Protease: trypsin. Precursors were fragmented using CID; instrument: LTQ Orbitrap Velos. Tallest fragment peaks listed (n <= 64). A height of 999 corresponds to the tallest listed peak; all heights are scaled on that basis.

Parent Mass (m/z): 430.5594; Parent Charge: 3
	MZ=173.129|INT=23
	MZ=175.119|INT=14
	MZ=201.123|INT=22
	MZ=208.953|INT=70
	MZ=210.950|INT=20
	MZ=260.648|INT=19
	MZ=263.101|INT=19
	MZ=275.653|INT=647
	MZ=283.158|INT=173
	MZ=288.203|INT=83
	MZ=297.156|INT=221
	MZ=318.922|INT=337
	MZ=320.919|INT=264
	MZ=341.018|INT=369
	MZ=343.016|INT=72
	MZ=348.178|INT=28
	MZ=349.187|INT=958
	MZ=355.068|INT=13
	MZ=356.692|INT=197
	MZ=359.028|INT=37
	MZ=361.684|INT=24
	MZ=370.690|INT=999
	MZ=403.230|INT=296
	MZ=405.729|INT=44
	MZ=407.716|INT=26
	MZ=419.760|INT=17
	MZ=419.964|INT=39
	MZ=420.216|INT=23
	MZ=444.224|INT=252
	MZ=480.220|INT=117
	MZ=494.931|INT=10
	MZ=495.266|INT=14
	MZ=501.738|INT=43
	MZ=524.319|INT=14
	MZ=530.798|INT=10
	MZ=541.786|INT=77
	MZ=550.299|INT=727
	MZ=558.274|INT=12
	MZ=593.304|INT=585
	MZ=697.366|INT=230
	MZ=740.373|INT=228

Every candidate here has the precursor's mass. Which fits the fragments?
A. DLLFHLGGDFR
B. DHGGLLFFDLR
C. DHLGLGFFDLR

Answer B: DHGGLLFFDLR.

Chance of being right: 0.99
Explained peaks: b7^2+ = 370.69; y5^2+ = 349.19; y4 = 550.30; y4^2+ = 275.65; b6 = 593.30; y3 = 403.23; b8^2+ = 444.22; y5 = 697.37; b7 = 740.37; b6^2+ = 297.16; b5 = 480.22; y2 = 288.20; y6^2+ = 405.73; b9^2+ = 501.74; b7-18^2+ = 361.68; internal FD = 263.10; y1 = 175.12; b10^2+ = 558.27